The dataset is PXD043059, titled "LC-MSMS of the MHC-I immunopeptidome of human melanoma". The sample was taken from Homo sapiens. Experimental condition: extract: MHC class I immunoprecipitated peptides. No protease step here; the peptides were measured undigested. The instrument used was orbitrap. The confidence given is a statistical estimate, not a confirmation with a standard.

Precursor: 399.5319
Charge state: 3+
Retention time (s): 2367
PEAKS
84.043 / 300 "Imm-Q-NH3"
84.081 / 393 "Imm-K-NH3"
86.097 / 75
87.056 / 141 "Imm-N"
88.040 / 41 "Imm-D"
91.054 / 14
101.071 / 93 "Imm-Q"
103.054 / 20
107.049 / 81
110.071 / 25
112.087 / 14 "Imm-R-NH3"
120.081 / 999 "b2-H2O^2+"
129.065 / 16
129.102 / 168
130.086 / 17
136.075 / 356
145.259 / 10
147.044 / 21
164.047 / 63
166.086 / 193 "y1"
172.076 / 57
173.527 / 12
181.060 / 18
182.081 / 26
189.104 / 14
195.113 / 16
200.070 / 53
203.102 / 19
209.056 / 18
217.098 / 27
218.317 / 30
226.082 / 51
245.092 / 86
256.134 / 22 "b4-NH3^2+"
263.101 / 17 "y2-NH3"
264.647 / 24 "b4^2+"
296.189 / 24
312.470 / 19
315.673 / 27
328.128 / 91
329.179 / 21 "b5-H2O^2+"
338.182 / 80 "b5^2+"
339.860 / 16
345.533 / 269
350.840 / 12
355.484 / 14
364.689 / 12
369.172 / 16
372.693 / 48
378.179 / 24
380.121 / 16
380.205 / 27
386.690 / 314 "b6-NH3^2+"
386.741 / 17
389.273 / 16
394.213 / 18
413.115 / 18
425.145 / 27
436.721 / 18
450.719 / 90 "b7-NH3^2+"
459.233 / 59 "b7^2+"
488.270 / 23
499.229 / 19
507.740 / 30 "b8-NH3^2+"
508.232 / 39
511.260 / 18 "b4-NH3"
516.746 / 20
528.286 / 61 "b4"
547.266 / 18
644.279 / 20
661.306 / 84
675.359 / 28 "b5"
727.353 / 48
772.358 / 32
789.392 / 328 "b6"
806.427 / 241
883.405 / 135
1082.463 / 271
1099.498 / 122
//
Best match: KQRDFNQNF [0.99]
Mods: none; Formula: C52H77N17O16; Monoisotopic mass: 1195.5734 Da; Error: +0.4 ppm; Explained intensity: 51%; Bond coverage: 5 of 8; Protein's organism: Homo sapiens; Order taken from the database: K1-D4